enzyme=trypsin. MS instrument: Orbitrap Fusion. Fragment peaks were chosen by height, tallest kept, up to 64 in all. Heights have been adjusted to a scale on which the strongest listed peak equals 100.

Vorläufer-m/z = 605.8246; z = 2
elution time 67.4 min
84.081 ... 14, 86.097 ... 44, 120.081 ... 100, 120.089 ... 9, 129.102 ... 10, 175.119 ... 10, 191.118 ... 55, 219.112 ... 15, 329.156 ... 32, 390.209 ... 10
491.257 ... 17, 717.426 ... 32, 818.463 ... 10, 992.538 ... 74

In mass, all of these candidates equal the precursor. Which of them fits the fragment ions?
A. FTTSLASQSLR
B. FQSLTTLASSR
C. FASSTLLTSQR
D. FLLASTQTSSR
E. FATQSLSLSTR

C, i.e. FASSTLLTSQR.

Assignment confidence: 99%
Peak labels: 175.119 y1; 390.209 y3; 491.257 y4; 717.426 y6; 992.538 y9; 219.112 b2; 191.118 a2; 86.097 immonium L/I; 120.081 immonium F